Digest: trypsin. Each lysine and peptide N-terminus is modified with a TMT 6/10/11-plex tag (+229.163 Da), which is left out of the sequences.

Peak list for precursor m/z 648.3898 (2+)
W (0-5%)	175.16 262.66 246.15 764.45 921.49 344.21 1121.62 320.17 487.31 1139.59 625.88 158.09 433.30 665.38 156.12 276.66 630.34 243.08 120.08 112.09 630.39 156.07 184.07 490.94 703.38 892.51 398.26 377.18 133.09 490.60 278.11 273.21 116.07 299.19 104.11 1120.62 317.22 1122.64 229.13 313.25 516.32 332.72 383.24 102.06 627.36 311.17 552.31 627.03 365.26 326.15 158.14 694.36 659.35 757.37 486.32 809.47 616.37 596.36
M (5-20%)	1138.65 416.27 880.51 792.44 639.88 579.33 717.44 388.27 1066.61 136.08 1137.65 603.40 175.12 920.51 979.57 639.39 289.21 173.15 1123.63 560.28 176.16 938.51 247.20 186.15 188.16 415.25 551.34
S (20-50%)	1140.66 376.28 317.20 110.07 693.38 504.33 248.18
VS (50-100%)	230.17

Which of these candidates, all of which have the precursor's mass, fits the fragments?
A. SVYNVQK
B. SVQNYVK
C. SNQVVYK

SVYNVQK, option A. Counting the matched b and y ions gives 12 for A, 6 for B and 4 for C.

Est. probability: 99%
Fragment ions: cleaved tag (230.17), y1 (376.28), b1 (317.20), b4 (693.38), y2 (504.33), b2 (416.27), y5 (880.51), b5 (792.44), prec-NH3 2+ (639.88), b3 (579.33), y4 (717.44), a2 (388.27), immonium Y (136.08), y3 (603.40), b6 (920.51), y6 (979.57), prec-H2O 2+ (639.39), a1 (289.21), a3 (551.34), a5 (764.45), y2-NH3 (487.31), a4 (665.38), a6 (892.51), b2-H2O (398.26), internal VYN (377.18), internal YN (278.11), y2-H2O (486.32)